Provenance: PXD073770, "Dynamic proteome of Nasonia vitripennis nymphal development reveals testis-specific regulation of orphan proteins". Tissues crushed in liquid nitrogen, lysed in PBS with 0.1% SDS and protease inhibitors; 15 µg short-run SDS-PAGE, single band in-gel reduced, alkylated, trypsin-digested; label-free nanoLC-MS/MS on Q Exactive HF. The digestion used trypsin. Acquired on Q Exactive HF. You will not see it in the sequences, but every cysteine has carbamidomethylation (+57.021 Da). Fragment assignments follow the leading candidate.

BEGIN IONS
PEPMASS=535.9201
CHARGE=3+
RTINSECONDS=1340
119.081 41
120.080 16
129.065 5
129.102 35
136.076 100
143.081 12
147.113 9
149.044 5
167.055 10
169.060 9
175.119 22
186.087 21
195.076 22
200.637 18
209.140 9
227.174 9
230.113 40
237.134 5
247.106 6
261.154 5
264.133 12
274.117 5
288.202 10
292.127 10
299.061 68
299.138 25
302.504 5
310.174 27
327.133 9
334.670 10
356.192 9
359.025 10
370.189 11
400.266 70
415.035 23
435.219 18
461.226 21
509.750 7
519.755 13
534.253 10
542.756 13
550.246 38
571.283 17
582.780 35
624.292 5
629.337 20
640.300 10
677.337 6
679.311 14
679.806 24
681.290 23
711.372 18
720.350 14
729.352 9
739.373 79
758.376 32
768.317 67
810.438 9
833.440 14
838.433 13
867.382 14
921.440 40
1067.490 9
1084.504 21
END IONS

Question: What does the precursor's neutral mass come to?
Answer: The calculation (m/z − 1.00728) × 3 returns 1604.738 Da.

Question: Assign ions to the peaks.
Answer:
y1 +K: 147.113
y3 +GG: 261.154
y5 +SS: 435.219
y6 +D: 550.246
y7 +M: 681.290
y8 +S: 768.317
y9 +V: 867.382
b5: 571.283
b6^2 +P: 334.670
b7 +A: 739.373
b7^2: 370.189
b8 +V: 838.433
b10-18^2: 519.755
a2: 129.102
a7: 711.372

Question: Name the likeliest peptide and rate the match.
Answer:
1. VGREEPAVSMDSSGGK 0.90
Likely also present: TQQYYYENDPKR, 3+, precursor 535.58. Ions: y1 175.119, b2 230.113, y3 400.266, y5 629.337, y6 758.376, y7 921.440, y8 1084.504